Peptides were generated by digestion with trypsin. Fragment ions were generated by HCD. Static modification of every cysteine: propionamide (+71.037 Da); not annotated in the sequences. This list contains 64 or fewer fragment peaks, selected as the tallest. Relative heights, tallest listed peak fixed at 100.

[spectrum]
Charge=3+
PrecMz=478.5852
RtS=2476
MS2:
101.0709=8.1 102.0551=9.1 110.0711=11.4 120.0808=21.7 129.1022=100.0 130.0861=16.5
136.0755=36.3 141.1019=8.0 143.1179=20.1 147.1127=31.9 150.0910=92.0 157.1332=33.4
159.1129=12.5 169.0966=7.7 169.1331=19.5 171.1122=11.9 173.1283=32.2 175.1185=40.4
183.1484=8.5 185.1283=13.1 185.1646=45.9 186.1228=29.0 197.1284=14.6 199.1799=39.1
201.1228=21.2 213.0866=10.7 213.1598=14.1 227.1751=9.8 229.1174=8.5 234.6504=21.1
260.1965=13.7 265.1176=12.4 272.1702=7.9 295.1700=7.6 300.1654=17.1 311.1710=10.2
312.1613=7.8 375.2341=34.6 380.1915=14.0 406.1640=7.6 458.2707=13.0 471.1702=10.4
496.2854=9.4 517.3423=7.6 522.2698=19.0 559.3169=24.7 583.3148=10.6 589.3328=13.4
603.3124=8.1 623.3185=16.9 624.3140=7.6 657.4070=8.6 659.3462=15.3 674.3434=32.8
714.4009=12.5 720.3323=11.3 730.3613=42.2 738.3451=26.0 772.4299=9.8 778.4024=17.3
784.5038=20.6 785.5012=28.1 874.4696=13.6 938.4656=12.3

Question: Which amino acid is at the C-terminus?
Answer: Arginine (R)

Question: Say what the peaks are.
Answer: 175.1185 -> y1+ +R; 375.2341 -> y3+ +SI; 522.2698 -> y4+ +M[Oxidation]; 623.3185 -> y5+ +T; 312.1613 -> y5++; 738.3451 -> y6+ +D; 938.4656 -> y8+ +SL; 186.1228 -> b2+ +GK; 300.1654 -> b3+ +N; 496.2854 -> b5+ +PV; 583.3148 -> b6+ +S; 458.2707 -> y4-CH4SO+; 559.3169 -> y5-CH4SO+; 674.3434 -> y6-CH4SO+; 720.3323 -> y6-H2O+; 169.0966 -> b2-NH3+; 380.1915 -> b4-NH3+; 272.1702 -> a3+; 311.1710 -> NPV internal

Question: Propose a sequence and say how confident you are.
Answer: GKNPVSLDTM[Oxidation]SIR (prob. 0.99)

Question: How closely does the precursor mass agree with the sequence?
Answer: Calculated m/z 478.5854 implies an error of -0.4 ppm.

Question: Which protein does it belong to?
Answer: Small nuclear ribonucleoprotein Sm D1 (PANT1444_LOCUS1048, A0A7S0H687, Phaeocystis antarctica), residues 49 to 61.

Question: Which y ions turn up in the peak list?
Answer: y1, y3, y4, y5, y6 and y8.

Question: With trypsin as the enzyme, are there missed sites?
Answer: 1: after K2.